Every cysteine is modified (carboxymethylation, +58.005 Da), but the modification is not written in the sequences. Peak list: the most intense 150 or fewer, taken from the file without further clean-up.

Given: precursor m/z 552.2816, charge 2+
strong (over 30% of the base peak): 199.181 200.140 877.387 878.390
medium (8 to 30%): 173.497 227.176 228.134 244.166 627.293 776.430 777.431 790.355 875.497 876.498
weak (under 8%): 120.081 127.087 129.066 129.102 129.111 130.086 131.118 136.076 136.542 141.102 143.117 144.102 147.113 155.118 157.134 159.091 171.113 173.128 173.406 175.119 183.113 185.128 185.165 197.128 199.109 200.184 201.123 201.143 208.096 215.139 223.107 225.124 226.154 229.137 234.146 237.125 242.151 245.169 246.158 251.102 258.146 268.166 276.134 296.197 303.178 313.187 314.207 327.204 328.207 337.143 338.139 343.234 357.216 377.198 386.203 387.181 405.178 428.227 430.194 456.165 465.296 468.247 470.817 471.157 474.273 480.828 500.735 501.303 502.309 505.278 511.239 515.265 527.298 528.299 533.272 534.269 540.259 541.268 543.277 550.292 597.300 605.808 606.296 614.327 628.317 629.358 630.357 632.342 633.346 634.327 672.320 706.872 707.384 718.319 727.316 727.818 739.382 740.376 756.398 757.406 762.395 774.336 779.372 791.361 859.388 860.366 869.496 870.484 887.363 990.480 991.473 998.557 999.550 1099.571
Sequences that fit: {"LISYSYMAR": "very strong"}
Chemical formula: C50H78N12O14S; Mass error: +0.5 ppm; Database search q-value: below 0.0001; Measured neutral mass: 1102.549 Da
Ions assigned: [(136.08, "immonium Y"), (173.13, "internal IS-CO"), (175.12, "y1"), (183.11, "internal IS-H2O"), (199.18, "a2"), (200.18, "a2 iso1"), (201.12, "internal IS"), (223.11, "internal SY-CO"), (227.18, "b2"), (246.16, "y2"), (251.10, "internal SY"), (296.20, "b3-H2O"), (314.21, "b3"), (377.20, "y3"), (430.19, "y7-H2O(2+)"), (540.26, "y4"), (541.27, "y4 iso1"), (543.28, "precursor-H2O(2+)"), (627.29, "y5"), (790.36, "y6"), (791.36, "y6 iso1"), (860.37, "y7-NH3"), (877.39, "y7"), (878.39, "y7 iso1"), (990.48, "y8")]

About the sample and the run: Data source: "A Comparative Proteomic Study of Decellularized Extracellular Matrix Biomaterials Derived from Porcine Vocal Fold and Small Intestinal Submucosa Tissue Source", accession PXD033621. Derived from Sus scrofa. Sample conditions: material: vocal fold; treatment: decellularized. Peptides were generated by digestion with trypsin. Mass spectrometer used: Orbitrap Fusion.